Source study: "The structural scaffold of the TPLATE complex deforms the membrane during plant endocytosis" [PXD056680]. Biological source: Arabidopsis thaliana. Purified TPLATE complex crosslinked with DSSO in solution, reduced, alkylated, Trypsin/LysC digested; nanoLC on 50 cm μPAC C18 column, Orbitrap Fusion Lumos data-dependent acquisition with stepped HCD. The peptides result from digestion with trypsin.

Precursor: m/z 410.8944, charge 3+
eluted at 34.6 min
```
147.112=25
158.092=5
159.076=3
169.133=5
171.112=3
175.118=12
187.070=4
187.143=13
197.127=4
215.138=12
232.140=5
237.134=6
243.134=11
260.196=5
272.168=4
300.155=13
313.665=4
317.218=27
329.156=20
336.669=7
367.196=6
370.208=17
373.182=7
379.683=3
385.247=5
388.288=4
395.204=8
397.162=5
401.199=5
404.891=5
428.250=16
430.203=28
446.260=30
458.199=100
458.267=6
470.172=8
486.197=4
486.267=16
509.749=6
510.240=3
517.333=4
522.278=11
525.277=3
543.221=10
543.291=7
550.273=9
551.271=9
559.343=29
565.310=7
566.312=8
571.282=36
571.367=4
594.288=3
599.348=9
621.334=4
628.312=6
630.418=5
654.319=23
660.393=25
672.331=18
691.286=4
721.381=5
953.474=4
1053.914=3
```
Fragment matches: y1 +K (147.112); y2 +I (260.196); y3 +G (317.218); y4 +E (446.260); y5 +L (559.343); y6 +T (660.393); b2 +(cam)-RD (329.156); b3 +E (458.199); b4 +L (571.282); b5 +T (672.331); b5^2 (336.669); y4-H2O (428.250); b5-H2O (654.319); b8-H2O (953.474); a3 (430.203); a4 (543.291); precursor-H2O^3 (404.891); int. EG-CO (159.076); int. GI (171.112); int. EG (187.070); int. LT-CO (187.143); int. LT-H2O (197.127); int. LT (215.138); int. EL (243.134); int. LEG (300.155)
ID: (cam)-RDELTLEGIK (moderate)